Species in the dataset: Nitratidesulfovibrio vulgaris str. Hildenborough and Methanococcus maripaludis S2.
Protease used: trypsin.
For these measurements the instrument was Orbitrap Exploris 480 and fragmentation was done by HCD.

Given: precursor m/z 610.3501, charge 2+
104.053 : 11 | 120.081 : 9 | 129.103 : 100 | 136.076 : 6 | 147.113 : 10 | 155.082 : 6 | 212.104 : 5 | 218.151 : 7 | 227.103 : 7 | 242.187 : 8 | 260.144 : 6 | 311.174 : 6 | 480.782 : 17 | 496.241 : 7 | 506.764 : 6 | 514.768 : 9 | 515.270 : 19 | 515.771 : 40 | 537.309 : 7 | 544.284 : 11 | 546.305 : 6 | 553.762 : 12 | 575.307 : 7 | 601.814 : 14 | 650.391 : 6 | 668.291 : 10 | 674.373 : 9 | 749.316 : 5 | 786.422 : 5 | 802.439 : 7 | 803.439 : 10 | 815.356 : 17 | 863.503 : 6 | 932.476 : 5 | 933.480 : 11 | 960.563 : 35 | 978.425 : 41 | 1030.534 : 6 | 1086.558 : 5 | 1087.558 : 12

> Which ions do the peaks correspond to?
147.113 = y1 +K, 537.309 = y4 +INY, 650.391 = y5 +I, 863.503 = y7 +NV, 960.563 = y8 +P, 480.782 = y8++, 260.144 = b2 +MK, 129.103 = y1-H2O, 104.053 = Imm-M, 136.076 = Imm-Y

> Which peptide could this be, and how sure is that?
MKPNVIINYK - 0.99
Probable co-eluting peptide: LKYFGDGYEK (2+), giving 242.187 = b2, 496.241 = y4, 668.291 = y6, 815.356 = y7, 978.425 = y8